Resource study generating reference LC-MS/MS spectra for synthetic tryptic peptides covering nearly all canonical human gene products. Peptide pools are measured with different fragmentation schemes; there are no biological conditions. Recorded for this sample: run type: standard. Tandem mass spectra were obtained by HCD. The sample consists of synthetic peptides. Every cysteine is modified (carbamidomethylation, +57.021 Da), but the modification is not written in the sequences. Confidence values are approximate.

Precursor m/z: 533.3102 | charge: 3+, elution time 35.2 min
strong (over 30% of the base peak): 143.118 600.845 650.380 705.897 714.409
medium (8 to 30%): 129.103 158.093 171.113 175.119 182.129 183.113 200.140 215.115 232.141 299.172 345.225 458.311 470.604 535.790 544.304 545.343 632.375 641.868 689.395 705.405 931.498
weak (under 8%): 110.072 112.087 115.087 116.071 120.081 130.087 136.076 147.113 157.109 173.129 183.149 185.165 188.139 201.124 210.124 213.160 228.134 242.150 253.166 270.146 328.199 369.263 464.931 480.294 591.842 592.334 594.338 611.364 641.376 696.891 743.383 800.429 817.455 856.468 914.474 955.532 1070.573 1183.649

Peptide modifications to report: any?
No reportable modification.

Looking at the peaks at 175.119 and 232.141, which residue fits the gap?
Measured gap 57.022 versus residue mass 57.021: a match to glycine (G).

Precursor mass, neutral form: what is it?
From (m/z − 1.00728) × 3 we get 1596.909 Da.

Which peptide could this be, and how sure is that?
  GLQVLRNQGSSLLGR, 0.99

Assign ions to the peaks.
112.087 = Imm-R-NH3; 143.118 = a2; 157.109 = y1-H2O; 158.093 = y1-NH3; 171.113 = b2; 173.129 = SL-CO internal; 175.119 = y1; 183.113 = SL-H2O internal; 185.165 = VL-CO internal; 200.140 = QV-CO internal; 201.124 = SL internal; 213.160 = VL internal; 215.115 = y2-NH3; 228.134 = QV internal; 232.141 = y2; 242.150 = LQ internal; 299.172 = b3; 328.199 = y3-NH3; 345.225 = y3; 369.263 = VLR internal; 458.311 = y4; 535.790 = y10-NH3²⁺; 544.304 = y10²⁺; 545.343 = y5; 591.842 = y11-H2O²⁺; 592.334 = y11-NH3²⁺; 600.845 = y11²⁺; 632.375 = y6; 641.376 = y12-H2O²⁺; 641.868 = y12-NH3²⁺; 650.380 = y12²⁺; 689.395 = y7; 705.405 = y13-H2O²⁺; 705.897 = y13-NH3²⁺; 714.409 = y13²⁺; 800.429 = y8-NH3; 817.455 = y8; 914.474 = y9-NH3; 931.498 = y9; 1070.573 = y10-NH3; 1183.649 = y11-NH3

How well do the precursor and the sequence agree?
+1.7 ppm, based on a calculated m/z of 533.3093.

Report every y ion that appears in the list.
y1, y2, y3, y4, y5, y6, y7, y8, y9, y10, y11, y12 and y13.

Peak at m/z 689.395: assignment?
The peak at m/z 689.395 comes from y7, that is, the last 7 residues (GSSLLGR), charge 1+.